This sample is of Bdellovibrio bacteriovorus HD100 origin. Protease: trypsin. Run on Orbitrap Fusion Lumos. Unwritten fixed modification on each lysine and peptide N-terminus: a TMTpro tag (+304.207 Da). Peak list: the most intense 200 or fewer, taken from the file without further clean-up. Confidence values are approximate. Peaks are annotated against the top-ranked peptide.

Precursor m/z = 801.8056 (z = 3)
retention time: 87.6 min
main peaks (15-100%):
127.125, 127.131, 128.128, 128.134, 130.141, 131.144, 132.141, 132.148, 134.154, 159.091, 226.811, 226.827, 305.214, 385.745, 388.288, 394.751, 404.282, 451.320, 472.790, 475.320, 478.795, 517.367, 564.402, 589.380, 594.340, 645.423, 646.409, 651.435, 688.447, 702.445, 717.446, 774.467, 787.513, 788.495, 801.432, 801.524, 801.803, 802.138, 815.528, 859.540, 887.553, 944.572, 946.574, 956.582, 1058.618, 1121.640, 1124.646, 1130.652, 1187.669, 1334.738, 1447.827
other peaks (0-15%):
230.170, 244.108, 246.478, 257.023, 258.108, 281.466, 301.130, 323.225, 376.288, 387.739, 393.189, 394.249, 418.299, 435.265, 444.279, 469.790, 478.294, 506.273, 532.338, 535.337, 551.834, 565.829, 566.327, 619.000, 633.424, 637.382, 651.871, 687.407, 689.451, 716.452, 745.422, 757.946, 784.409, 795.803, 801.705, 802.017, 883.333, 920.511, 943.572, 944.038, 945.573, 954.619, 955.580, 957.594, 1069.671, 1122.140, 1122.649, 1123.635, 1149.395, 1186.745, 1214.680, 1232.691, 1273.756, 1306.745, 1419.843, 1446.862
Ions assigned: 127.125 [reporter], 127.131 [reporter], 128.128 [reporter], 128.134 [reporter], 130.141 [reporter], 131.144 [reporter], 132.141 [reporter], 132.148 [reporter], 134.154 [reporter], 159.091 [W immonium], 244.108 [int. GW], 258.108 [int. EAG], 301.130 [int. GWG], 305.214 [intact tag], 376.288 [a1+], 385.745 [y4-H2O++], 393.189 [int. PAHS], 394.751 [y4++], 404.282 [b1+], 451.320 [y1+], 469.790 [y6-H2O++], 478.795 [y6++], 506.273 [int. PAHSI], 517.367 [b2+], 535.337 [y7++], 564.402 [y2+], 633.424 [y3-H2O+], 637.382 [y9++], 646.409 [b3+], 651.435 [y3+], 689.451 [a4+], 717.446 [b4+], 774.467 [b5+], 788.495 [y4+], 795.803 [precursor-H2O+++], 801.803 [precursor+++], 802.138 [precursor+++ M+1], 887.553 [b6+], 920.511 [b15++], 944.572 [b7+], 945.573 [b7+ M+1], 956.582 [y6+], 957.594 [y6+ M+1], 1069.671 [y7+], 1130.652 [b8+], 1187.669 [b9+], 1273.756 [y9+], 1306.745 [a10+], 1334.738 [b10+], 1447.827 [b11+]
Ranking: {"VIEAGLGWGFLPAHSIK": "almost certain"}
Calculated mass: 2402.3971 Da
Precursor mass error: -0.9 ppm
Bonds covered: 15 of 16
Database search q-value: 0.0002
Observed mass: 2402.395 Da